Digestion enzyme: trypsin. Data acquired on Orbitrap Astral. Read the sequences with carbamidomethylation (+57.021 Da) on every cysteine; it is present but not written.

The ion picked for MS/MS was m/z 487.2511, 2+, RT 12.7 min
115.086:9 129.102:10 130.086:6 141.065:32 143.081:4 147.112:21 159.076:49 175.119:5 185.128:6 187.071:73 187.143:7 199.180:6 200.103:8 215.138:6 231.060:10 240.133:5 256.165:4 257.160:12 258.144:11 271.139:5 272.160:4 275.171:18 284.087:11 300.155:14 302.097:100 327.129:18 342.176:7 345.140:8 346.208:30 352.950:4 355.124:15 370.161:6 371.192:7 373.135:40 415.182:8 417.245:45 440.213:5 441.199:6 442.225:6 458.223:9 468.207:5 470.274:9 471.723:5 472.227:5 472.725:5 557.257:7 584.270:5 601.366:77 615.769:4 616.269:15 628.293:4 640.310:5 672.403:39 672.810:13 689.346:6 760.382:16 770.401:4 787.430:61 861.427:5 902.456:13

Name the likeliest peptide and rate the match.
  ADDALAAAQK | 99%

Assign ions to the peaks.
147.112: y1+; 275.171: y2+; 346.208: y3+; 417.245: y4+; 601.366: y6+; 672.403: y7+; 787.430: y8+; 902.456: y9+; 187.071: b2+; 302.097: b3+; 373.135: b4+; 557.257: b6+; 628.293: b7+; 129.102: y1-H2O+; 130.086: y1-NH3+; 257.160: y2-H2O+; 258.144: y2-NH3+; 770.401: y8-NH3+; 284.087: b3-H2O+; 355.124: b4-H2O+; 468.207: b5-H2O+; 159.076: a2+; 345.140: a4+; 115.086: int(AA-CO); 143.081: int(AA); 185.128: int(AL); 200.103: int(AQ); 231.060: int(DD); 256.165: int(ALA); 271.139: int(AAQ); 300.155: int(DAL); 342.176: int(AAAQ); 371.192: int(DALA); 415.182: int(DDAL)

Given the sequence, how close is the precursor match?
Error in ppm: 0.0 (calculated m/z 487.2511).